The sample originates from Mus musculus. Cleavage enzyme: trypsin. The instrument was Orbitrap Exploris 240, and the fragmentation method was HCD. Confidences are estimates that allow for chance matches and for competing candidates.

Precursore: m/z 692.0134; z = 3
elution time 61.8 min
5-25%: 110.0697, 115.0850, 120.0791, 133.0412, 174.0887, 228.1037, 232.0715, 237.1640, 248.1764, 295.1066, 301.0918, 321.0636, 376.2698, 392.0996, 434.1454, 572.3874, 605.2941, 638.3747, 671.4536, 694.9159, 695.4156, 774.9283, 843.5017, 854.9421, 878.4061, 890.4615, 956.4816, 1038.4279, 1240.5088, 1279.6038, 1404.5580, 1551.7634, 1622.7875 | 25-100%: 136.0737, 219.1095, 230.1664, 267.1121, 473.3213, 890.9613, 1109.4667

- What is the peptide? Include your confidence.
  YMAC(+57.02)C(+57.02)LLYRGDVVPK(+229.16)
Confidence: 99%

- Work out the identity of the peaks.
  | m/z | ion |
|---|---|
| 133.0412 | C(cam) immonium |
| 136.0737 | Y immonium |
| 230.1664 | tag ion |
| 232.0715 | int(AC(+57.02)) |
| 237.1640 | y2²⁺ |
| 267.1121 | a2 |
| 295.1066 | b2 |
| 321.0636 | int(C(+57.02)C(+57.02)) |
| 376.2698 | y1 |
| 392.0996 | int(AC(+57.02)C(+57.02)) |
| 434.1454 | int(C(+57.02)C(+57.02)L) |
| 473.3213 | y2 |
| 572.3874 | y3 |
| 638.3747 | y9²⁺ |
| 671.4536 | y4 |
| 694.9159 | y10²⁺ |
| 695.4156 | y10²⁺+i |
| 774.9283 | y11²⁺ |
| 843.5017 | y6 |
| 854.9421 | y12²⁺ |
| 890.4615 | y13²⁺ |
| 890.9613 | y13²⁺+i |

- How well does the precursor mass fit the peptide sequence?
  Error in ppm: -11.0 (calculated m/z 692.0210).

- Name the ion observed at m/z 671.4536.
  The ion observed at m/z 671.4536 is y4. It represents the last 4 residues (VVPK), charge 1+.

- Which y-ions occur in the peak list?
  y1, y2, y3, y4, y6, y9, y10, y11, y12 and y13.

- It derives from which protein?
  Tubulin alpha chain-like 3 (Tubal3, Q3UX10), residues 319 to 333; number of other genes with the same peptide: 4.